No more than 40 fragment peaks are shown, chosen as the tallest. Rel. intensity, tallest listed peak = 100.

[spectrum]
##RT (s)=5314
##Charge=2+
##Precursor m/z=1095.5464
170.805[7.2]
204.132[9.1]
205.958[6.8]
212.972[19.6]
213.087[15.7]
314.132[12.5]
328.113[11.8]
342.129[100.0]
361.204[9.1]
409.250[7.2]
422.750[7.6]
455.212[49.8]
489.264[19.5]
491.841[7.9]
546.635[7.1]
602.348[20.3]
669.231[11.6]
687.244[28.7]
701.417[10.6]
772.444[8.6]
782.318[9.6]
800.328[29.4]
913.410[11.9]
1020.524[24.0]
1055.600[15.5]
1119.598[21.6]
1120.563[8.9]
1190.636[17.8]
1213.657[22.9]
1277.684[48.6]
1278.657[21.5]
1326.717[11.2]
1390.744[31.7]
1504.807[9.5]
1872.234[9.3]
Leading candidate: [+27.9949]-DTTPDELLSAVM[+15.9949]TAVLQDVK (favoured)
Measured neutral mass: 2189.078 Da
Peak assignments: 213.087 (internal PD), 314.132 (internal TPD), 328.113 (b3-H2O), 342.129 (internal PDE), 361.204 (y3), 455.212 (internal PDEL), 489.264 (y4), 602.348 (y5), 669.231 (b6-H2O), 687.244 (b6), 701.417 (y6), 772.444 (y7), 782.318 (b7-H2O), 800.328 (b7), 913.410 (b8), 1020.524 (y9), 1055.600 (y10-CH4SO), 1119.598 (y10), 1190.636 (y11), 1277.684 (y12), 1390.744 (y13)

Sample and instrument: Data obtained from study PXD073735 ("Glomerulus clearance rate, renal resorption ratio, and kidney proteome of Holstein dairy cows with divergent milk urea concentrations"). The biological material was derived from Bos taurus. The study asks why Holstein dairy cows with high milk urea concentrations have lower renal clearance of urea, uric acid and creatinine. It compares renal clearance and the kidney cortex and medulla proteome of 9 high-milk-urea cows with 9 low-milk-urea cows kept on the same diet. The sample: strain: German Holstein; material: kidney cortex and medulla; medium: total mixed ration, 15% crude protein. Proteins were subjected to digestion with trypsin. MS used: Q Exactive HF.